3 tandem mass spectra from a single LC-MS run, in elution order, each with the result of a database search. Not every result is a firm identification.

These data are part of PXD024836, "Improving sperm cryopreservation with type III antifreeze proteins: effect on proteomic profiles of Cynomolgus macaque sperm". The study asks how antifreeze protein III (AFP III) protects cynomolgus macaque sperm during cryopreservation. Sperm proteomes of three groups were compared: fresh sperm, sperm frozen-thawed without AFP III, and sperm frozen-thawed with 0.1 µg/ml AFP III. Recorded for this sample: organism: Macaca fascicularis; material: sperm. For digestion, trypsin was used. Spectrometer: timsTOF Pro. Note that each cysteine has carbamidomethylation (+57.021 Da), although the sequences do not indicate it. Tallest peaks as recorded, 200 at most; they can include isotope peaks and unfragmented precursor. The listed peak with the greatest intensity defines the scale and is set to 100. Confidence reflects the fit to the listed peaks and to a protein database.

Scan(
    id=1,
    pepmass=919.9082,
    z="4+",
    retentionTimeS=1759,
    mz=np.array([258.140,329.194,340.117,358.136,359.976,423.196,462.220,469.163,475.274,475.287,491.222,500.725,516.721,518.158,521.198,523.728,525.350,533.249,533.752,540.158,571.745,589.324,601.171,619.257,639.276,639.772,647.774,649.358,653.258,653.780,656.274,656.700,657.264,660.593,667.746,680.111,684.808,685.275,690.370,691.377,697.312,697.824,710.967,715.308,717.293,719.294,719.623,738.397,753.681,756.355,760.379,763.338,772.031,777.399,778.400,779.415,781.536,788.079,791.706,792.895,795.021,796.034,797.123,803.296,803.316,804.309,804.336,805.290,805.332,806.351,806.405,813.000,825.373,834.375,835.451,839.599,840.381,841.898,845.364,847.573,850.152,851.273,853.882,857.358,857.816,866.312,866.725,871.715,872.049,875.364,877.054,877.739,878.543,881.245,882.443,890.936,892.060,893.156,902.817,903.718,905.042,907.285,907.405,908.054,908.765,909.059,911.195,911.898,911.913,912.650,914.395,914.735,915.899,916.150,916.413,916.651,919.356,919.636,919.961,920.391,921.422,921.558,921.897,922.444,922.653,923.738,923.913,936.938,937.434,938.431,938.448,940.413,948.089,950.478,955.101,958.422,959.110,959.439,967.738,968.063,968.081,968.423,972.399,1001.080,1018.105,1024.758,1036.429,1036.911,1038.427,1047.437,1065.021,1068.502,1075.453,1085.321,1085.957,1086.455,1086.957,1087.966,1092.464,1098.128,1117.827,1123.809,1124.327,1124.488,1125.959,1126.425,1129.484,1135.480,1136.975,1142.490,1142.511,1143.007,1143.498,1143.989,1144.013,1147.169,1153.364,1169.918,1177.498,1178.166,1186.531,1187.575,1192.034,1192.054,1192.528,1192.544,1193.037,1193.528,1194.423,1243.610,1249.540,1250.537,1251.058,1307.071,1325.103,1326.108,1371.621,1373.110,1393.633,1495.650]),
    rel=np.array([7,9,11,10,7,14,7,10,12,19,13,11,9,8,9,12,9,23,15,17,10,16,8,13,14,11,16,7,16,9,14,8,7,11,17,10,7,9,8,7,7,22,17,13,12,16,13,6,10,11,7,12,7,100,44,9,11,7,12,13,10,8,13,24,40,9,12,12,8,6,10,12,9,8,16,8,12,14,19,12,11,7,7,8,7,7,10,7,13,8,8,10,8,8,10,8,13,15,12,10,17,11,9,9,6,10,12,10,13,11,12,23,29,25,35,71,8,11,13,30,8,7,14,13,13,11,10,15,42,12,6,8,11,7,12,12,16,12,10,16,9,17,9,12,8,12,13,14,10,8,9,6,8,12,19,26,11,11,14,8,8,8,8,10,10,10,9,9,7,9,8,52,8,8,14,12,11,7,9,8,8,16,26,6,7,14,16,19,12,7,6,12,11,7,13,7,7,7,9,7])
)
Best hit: CIHSSAM[+15.9949]PQNYQDSLGHEVIVN[+0.9840]NQCSTNSLQK
Estimated confidence: weak
Close rivals: CIHSSAM[+15.9949]PQNYQDSLGHEVIVNN[+0.9840]QCSTNSLQK (very weak); CIHSSAM[+15.9949]PQNYQDSLGHEVIVNNQCSTNSLQK as its M+1 isotope (very weak); CIHSSAM[+15.9949]PQNYQDSLGHEVIVNNQ[+0.9840]CSTNSLQK (very weak)
Peak labels under the best match: 475.287 y4, 589.324 y5, 690.370 y6, 777.399 y7, 937.434 y8, 533.249 y9^2+, 647.774 y11^2+, 1393.633 y12, 697.312 y12^2+, 1065.021 y19^2+, 1186.531 y21^2+, 1325.103 y23^2+, 656.274 b6, 803.316 b7, 571.745 b10^2+, 653.258 b11^2+, 717.293 b12^2+, 1036.429 b18^2+, 1085.957 b19^2+, 1142.490 b20^2+, 1192.034 b21^2+, 795.021 b21^3+, 1249.540 b22^2+, 1177.498 b31^3+, 258.140 y2-NH3, 760.379 y7-NH3, 639.276 y11-NH3^2+, 358.136 internal N[+0.9840]NQ, 423.196 internal GHEV, 521.198 internal NYQD, 533.752 y9^2+ isotope, 639.772 y11-NH3^2+ isotope, 691.377 y6 isotope, 778.400 y7 isotope, 938.431 y8 isotope, 1086.455 b19^2+ isotope, 1086.957 b19^2+ 2nd isotope, 1192.528 b21^2+ isotope, 1192.544 b21^2+ isotope, 1193.037 b21^2+ 2nd isotope

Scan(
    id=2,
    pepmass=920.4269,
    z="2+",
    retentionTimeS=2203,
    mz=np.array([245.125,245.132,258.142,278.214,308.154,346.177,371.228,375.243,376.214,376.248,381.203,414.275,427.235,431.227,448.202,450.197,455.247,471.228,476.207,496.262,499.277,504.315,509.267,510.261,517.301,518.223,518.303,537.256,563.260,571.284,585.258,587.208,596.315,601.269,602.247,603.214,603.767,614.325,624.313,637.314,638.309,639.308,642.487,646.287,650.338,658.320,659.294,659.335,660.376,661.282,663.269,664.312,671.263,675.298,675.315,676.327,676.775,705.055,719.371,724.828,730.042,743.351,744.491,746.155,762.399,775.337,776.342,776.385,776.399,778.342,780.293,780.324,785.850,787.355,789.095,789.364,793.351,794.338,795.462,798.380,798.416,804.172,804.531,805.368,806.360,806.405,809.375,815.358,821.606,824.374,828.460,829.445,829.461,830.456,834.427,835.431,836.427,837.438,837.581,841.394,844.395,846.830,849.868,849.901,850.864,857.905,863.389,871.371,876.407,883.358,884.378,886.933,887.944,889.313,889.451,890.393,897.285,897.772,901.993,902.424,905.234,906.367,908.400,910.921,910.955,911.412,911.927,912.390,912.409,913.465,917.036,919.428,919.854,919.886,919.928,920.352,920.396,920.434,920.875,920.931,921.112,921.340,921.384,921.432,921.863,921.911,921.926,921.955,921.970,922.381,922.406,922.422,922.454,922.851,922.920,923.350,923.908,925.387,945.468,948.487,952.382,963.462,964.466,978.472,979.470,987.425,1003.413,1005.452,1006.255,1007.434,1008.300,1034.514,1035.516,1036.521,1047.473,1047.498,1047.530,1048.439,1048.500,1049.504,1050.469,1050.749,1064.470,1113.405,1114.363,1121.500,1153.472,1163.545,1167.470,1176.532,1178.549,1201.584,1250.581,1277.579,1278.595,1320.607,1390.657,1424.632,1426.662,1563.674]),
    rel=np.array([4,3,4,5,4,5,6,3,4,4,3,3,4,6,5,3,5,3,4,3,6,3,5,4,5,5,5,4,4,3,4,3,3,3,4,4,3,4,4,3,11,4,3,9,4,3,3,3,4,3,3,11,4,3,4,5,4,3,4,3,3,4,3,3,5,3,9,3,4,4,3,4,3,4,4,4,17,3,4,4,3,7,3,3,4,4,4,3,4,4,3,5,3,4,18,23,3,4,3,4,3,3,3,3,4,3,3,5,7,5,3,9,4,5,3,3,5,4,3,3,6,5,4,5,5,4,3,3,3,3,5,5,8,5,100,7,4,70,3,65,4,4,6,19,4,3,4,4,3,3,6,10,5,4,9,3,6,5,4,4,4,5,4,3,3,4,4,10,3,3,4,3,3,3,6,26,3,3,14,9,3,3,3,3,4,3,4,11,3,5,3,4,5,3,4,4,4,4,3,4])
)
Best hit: AAFCLTEPSSGSDAASIR
Estimated confidence: weak
Peak labels: 517.301 y5, 719.371 y7, 776.399 y8, 1047.498 y11, 1176.532 y12, 1277.579 y13, 1390.657 y14, 563.260 b5, 664.312 b6, 793.351 b7, 890.393 b8, 1064.470 b10, 1121.500 b11, 614.325 y6-H2O, 876.407 y17-NH3^2+, 646.287 b6-H2O, 775.337 b7-H2O, 1048.500 y11 isotope, 1049.504 y11 2nd isotope

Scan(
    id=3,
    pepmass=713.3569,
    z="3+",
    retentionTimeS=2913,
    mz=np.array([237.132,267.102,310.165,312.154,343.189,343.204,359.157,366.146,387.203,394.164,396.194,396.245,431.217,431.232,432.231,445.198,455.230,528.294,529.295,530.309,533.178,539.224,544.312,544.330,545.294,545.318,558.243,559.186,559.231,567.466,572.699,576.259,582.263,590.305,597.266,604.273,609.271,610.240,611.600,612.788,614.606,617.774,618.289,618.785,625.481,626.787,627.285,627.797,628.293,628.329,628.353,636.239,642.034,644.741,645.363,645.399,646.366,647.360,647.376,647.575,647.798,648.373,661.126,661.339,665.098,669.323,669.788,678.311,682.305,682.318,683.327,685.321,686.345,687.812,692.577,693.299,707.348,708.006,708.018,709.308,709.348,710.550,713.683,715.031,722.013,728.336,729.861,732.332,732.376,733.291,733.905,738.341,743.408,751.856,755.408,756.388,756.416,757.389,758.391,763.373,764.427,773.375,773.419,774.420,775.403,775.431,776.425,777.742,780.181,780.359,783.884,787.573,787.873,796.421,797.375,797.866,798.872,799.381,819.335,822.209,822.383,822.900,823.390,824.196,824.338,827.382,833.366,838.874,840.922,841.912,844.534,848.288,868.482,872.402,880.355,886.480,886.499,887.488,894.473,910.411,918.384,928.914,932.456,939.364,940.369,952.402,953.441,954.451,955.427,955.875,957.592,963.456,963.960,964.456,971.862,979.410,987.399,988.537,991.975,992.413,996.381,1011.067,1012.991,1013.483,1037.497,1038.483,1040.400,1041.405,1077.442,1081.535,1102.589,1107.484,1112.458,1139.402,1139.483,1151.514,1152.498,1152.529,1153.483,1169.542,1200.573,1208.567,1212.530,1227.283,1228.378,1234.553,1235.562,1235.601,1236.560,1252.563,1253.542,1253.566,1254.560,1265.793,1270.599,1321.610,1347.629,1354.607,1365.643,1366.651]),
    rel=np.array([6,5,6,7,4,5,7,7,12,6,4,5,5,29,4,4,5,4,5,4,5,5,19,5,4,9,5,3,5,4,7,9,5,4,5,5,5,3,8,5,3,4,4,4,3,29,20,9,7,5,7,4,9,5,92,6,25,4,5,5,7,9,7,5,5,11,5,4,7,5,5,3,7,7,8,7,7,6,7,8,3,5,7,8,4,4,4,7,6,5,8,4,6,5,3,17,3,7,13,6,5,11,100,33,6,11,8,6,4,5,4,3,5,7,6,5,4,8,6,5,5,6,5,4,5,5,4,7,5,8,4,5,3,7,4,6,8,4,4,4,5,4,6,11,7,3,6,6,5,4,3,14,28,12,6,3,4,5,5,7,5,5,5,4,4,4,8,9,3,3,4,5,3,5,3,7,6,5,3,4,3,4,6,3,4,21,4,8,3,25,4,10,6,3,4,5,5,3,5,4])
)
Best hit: LVN[+0.9840]EVHEVDDTIQTLQQR
Estimated confidence: weak
Peak labels: 431.232 y3, 544.312 y4, 645.363 y5, 773.419 y6, 886.499 y7, 963.456 y16^2+, 1012.991 y17^2+, 1151.514 b10, 576.259 b10^2+, 1252.563 b11, 626.787 b11^2+, 1365.643 b12, 683.327 b12^2+, 755.408 y6-H2O, 756.388 y6-NH3, 1200.573 y10-NH3, 954.451 y16-H2O^2+, 1234.553 b11-H2O, 617.774 b11-H2O^2+, 1347.629 b12-H2O, 707.348 precursor-H2O^3+, 237.132 internal VH, 432.231 y3 isotope, 545.318 y4 isotope, 627.285 b11^2+ isotope, 646.366 y5 isotope, 756.416 y6-H2O isotope, 757.389 y6-NH3 isotope, 774.420 y6 isotope, 963.960 y16^2+ isotope, 964.456 y16^2+ 2nd isotope, 1235.562 b11-H2O isotope, 1236.560 b11-H2O 2nd isotope, 1253.566 b11 isotope, 1254.560 b11 2nd isotope, 1366.651 b12 isotope